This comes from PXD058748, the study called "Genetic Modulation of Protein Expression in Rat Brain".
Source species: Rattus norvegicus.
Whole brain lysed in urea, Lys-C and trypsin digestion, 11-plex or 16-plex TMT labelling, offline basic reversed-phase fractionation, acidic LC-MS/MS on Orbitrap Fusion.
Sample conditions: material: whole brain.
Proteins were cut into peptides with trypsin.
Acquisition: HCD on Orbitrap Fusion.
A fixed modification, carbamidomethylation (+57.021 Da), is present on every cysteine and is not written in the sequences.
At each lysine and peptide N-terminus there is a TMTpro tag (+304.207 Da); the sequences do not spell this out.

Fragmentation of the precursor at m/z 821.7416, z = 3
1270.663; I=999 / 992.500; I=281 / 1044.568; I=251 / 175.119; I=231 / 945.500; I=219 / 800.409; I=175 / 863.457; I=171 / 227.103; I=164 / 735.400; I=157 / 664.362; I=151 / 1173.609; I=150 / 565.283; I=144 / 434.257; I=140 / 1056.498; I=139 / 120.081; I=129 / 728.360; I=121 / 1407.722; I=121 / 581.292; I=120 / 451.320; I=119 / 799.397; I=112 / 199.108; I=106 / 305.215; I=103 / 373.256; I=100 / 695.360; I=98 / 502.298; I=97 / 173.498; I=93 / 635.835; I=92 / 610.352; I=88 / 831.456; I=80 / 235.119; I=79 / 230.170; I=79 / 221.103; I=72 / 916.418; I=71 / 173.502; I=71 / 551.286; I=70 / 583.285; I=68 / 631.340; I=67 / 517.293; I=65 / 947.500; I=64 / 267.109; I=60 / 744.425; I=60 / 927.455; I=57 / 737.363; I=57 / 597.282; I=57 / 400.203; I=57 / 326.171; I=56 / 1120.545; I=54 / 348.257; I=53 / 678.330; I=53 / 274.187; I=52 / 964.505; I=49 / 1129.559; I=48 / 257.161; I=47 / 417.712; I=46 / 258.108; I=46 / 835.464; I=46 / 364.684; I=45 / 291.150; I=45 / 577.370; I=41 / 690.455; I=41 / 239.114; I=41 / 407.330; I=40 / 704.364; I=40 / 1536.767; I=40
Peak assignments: 175.119 y1+ +R | 274.187 y2+ +V | 373.256 y3+ +V | 502.298 y4+ +E | 631.340 y5+ +E | 744.425 y6+ +L | 831.456 y7+ +S | 945.500 y8+ +N | 1044.568 y9+ +V | 1173.609 y10+ +E | 1270.663 y11+ +P | 635.835 y11++ | 1407.722 y12+ +H | 704.364 y12++ | 1536.767 y13+ +E | 434.257 b1+ +E | 581.292 b2+ +M(ox) | 728.360 b3+ +F | 799.397 b4+ +A | 927.455 b5+ +Q | 1056.498 b6+ +E | 597.282 b7++ +H | 257.161 y2-NH3+ | 695.360 y12-H2O++ | 517.293 b2-CH4SO+ | 664.362 b3-CH4SO+ | 735.400 b4-CH4SO+ | 863.457 b5-CH4SO+ | 992.500 b6-CH4SO+ | 1129.559 b7-CH4SO+ | 800.409 precursor-CH4SO+++ | 199.108 internal-PE-CO | 227.103 internal-PE | 235.119 internal-HP | 239.114 internal-EH-CO | 258.108 internal-QE | 267.109 internal-EH | 326.171 internal-PEV | 120.081 imm. F | 305.215 tag ion
Leading candidate: EM(ox)FAQEHPEVNSLEEVVR, probability 0.99
Chemical formula: C100[13C]7H168N26[15N]2O36S; Calculated mass: 2462.2072 Da; Precursor mass error: -1.7 ppm; Matched intensity: 77%; Bond coverage: 17 of 17; Residues the ladder does not order: none